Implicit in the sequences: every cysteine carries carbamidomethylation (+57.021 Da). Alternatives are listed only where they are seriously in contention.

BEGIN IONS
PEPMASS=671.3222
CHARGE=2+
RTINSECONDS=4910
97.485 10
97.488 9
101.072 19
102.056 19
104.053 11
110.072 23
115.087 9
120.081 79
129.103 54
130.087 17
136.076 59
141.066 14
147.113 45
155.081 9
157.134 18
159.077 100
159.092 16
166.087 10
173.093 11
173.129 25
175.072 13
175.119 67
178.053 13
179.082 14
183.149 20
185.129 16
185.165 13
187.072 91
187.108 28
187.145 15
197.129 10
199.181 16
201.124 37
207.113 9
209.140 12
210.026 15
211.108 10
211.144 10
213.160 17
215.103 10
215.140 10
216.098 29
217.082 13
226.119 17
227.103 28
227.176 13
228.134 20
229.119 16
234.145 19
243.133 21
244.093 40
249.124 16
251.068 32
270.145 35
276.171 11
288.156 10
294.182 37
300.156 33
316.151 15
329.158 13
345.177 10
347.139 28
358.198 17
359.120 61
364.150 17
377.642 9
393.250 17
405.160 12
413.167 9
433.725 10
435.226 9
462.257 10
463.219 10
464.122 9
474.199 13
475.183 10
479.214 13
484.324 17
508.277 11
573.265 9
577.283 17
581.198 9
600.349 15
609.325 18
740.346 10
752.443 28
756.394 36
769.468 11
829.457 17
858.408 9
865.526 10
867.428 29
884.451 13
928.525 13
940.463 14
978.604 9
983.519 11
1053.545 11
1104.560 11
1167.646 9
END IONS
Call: DAGDVQFTDVFK (confident)
PTMs: none; Chemical formula: C60H88N14O21; Intensity explained: 38%; Backbone bonds with an ion: 10 of 11; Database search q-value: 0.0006; Precursor neutral mass: 1340.630 Da
Fragment annotation:
147.113	y1
294.182	y2
393.250	y3
508.277	y4
609.325	y5
756.394	y6
884.451	y7
983.519	y8
187.072	b2
244.093	b3
359.120	b4
129.103	y1-H2O
130.087	y1-NH3
276.171	y2-H2O
867.428	y7-NH3
433.725	y7-H2O²⁺
159.077	a2
216.098	a3
316.151	internal TDV
364.150	internal FTD
463.219	internal FTDV
101.072	imm Q
120.081	imm F

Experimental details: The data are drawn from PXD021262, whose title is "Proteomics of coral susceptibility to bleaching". Recorded for this sample: organism: Montipora capitata; material: coral tissue and skeletal matrix. Proteins were cut into peptides with trypsin. MS/MS on Q Exactive, fragmentation by HCD.